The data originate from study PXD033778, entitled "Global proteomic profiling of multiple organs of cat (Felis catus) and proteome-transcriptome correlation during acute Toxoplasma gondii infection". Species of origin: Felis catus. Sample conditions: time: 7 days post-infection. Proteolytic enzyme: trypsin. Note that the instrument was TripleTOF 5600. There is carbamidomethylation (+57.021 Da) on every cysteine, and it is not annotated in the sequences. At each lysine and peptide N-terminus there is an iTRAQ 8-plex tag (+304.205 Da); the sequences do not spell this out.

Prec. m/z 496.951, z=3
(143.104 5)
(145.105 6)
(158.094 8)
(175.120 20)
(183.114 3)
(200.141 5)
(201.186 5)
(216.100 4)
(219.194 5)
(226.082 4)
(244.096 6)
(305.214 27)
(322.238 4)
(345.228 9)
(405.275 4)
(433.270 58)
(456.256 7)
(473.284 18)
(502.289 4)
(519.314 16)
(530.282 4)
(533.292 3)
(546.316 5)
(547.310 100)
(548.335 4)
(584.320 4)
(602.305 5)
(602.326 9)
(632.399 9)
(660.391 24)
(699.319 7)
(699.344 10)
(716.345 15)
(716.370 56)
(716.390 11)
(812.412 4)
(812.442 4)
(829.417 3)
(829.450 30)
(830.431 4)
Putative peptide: QNLLNEQGLR
Chance of being right: 0.99
Next best: none
Matched intensity: 79%; Backbone bonds with an ion: 8 of 9; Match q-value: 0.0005; Protein: VWFA domain-containing protein (COL6A2, A0ABI8AFK9); Precursor neutral mass: 1487.831 Da
Identified fragments:
158.094 → y1-NH3
175.120 → y1
305.214 → intact tag
345.228 → y3
405.275 → a1
433.270 → b1
456.256 → y4-NH3
473.284 → y4
519.314 → a2
530.282 → b2-NH3
547.310 → b2
584.320 → y5-H2O
602.326 → y5
632.399 → a3
660.391 → b3
699.344 → y6-NH3
716.370 → y6
812.412 → y7-NH3
829.450 → y7